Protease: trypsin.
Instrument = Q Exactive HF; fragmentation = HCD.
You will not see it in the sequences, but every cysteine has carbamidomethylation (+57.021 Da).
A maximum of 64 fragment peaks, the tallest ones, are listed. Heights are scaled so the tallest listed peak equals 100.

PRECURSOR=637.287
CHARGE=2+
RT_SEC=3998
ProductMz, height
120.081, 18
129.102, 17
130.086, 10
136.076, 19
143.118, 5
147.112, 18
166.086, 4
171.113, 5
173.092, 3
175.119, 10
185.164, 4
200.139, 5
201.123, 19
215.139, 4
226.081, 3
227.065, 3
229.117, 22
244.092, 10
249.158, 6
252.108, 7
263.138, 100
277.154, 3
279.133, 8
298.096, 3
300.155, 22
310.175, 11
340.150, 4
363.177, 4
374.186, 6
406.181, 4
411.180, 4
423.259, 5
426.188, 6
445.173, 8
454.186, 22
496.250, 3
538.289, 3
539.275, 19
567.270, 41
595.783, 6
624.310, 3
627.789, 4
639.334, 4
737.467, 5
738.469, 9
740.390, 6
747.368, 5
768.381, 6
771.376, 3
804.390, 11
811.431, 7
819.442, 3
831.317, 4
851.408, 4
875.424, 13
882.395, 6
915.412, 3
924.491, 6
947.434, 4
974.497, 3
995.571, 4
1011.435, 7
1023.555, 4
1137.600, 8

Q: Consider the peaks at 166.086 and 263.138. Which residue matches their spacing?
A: With a residue mass of 97.053, proline (P) matches the gap of 97.052.

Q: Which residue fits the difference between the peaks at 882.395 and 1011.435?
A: The match is glutamate (E): gap 129.040, residue mass 129.043.

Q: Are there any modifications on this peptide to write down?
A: Yep: oxidation on M7.

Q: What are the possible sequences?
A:
- GVCHIPM(+15.99)AEPF (99%)

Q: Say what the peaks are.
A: 120.08 [immonium F] | 129.10 [a2] | 166.09 [y1] | 263.14 [y2] | 406.18 [b7²⁺] | 411.18 [internal-CHI] | 426.19 [a4] | 445.17 [internal-PM(+15.99)AE] | 454.19 [b4] | 539.28 [a5] | 567.27 [b5] | 882.40 [b8] | 947.43 [b9-CH4SO] | 1011.44 [b9]

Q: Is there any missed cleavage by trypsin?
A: Zero.